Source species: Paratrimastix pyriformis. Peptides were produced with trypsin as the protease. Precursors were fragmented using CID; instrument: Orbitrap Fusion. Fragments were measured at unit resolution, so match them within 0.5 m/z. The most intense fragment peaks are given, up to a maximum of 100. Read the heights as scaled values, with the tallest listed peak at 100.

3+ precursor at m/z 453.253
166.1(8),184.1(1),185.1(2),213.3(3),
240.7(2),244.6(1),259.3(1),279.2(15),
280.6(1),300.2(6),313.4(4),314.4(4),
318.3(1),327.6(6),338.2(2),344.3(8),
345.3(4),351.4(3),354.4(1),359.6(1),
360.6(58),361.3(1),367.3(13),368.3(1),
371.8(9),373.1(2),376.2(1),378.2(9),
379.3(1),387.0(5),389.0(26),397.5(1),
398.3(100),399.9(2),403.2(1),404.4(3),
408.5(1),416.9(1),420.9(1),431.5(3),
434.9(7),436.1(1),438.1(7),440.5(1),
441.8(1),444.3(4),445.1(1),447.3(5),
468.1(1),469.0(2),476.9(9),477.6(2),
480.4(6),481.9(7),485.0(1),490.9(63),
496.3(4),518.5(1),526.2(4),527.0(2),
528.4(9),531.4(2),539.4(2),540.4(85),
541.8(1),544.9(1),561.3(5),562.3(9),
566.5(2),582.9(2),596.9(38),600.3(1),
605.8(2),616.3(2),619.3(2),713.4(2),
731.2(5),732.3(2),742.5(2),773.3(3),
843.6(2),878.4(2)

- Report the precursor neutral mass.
  (m/z − 1.00728) × 3 = 1356.737 Da.

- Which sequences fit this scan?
  (tmt)-HIFDTHVLF, 99%

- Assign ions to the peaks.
  166.1,y1
279.2,y2
314.4,b3++
360.6,b7+++
367.3,b1
368.3,b1 13C
371.8,b4++
378.2,y3
379.3,y3 13C
398.3,b8+++
480.4,b2
490.9,b6++
496.3,y8++
540.4,b7++
596.9,b8++
742.5,b4
878.4,y7

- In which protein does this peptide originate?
  Coatomer subunit gamma (PAPYR_2264, A0ABQ8UPY7), residues 798 to 806.

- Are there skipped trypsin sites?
  None were missed.

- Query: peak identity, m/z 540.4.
  Ion: b7++. m/z: 540.4. Corresponds to the first 7 residues (HIFDTHV), charge 2+.